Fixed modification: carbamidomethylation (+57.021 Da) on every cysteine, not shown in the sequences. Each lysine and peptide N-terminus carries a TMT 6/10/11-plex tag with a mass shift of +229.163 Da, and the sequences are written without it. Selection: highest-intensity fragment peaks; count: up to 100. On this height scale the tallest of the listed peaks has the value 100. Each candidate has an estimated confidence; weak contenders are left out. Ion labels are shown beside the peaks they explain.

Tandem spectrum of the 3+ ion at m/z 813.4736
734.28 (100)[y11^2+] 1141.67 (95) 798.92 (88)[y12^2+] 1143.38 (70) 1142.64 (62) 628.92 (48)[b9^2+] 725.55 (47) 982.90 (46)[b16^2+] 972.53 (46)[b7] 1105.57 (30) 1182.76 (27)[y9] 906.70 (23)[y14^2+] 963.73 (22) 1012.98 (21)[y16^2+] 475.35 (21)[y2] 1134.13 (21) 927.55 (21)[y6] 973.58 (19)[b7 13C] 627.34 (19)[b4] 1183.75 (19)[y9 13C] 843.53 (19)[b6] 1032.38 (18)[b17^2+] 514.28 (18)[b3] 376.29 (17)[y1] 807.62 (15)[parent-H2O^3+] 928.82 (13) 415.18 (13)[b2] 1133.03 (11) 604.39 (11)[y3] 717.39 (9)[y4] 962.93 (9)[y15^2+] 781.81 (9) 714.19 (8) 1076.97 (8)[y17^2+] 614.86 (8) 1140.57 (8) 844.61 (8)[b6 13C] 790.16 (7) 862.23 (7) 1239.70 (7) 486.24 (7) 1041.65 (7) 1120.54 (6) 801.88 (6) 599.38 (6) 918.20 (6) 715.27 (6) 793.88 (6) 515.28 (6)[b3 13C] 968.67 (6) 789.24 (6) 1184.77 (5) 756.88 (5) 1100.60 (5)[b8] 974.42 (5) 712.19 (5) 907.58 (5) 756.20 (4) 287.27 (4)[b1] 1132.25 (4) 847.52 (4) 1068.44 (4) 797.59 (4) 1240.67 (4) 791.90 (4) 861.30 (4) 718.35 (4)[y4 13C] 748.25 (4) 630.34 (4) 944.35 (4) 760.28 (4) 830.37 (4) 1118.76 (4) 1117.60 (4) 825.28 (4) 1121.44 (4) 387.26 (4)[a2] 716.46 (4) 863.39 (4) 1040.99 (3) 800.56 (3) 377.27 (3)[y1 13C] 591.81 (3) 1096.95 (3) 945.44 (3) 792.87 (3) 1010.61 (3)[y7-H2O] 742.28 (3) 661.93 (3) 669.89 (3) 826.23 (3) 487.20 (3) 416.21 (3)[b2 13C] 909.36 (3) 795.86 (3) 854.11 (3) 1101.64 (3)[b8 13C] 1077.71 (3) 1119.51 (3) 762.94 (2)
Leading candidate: GQVISEEQRPGTPLLQ(+0.98)VK - confident
Modified residues: deamidation on Q16 | Elemental formula: C102[13C]8H186N26[15N]2O33 | Calculated mass: 2437.3946 Da | Mass error: +1.8 ppm | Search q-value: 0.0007 | Residues whose order the peaks leave open: S5-E6, P10-T12, P13-L14

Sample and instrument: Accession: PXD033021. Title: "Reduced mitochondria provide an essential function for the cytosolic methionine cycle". The biological material was derived from Paratrimastix pyriformis. Sample details: material: cells; tmt channels: differential centrifugation subcellular fractions (LOPIT). The digestion used trypsin. For these measurements the instrument was Orbitrap Fusion and fragmentation was done by CID. Fragment tolerance: 0.5 m/z.